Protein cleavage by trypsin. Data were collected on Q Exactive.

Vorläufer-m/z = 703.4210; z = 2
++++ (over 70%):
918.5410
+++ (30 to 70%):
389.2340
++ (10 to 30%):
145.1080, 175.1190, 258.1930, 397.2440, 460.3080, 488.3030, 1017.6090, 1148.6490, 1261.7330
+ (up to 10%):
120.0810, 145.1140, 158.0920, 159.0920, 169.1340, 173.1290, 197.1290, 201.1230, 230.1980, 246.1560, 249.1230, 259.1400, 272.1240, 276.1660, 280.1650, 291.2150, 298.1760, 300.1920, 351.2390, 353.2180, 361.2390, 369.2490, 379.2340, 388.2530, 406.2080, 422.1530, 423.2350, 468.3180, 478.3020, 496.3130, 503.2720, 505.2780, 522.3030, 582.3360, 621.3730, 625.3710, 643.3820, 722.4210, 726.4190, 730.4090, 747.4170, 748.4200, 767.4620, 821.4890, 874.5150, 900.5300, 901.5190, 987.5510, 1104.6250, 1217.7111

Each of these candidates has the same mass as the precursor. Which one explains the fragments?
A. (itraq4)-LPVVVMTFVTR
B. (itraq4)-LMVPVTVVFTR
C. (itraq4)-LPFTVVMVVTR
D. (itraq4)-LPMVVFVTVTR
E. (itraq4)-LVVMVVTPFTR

(itraq4)-LMVPVTVVFTR, candidate B. b and y ions that find a matching peak: 5 for A, 13 for B, 4 for C, 6 for D and 5 for E.

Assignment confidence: very high, 99%
Fragment matches: 120.0810 (imm F) | 145.1080 (intact tag) | 158.0920 (y1-NH3) | 169.1340 (internal VP-CO) | 173.1290 (internal VT-CO) | 175.1190 (y1) | 197.1290 (internal VP) | 201.1230 (internal VT) | 230.1980 (a1) | 249.1230 (internal FT) | 258.1930 (b1) | 259.1400 (y2-NH3) | 276.1660 (y2) | 280.1650 (internal PVT-H2O) | 298.1760 (internal PVT) | 300.1920 (internal VTV) | 361.2390 (a2) | 389.2340 (b2) | 397.2440 (internal VPVT) | 406.2080 (y3-NH3) | 423.2350 (y3) | 460.3080 (a3) | 488.3030 (b3) | 496.3130 (internal PVTVV) | 505.2780 (y4-NH3) | 522.3030 (y4) | 621.3730 (y5) | 643.3820 (internal PVTVVF) | 722.4210 (y6) | 767.4620 (b6-H2O) | 821.4890 (y7) | 900.5300 (y8-H2O) | 901.5190 (y8-NH3) | 918.5410 (y8) | 1017.6090 (y9) | 1148.6490 (y10)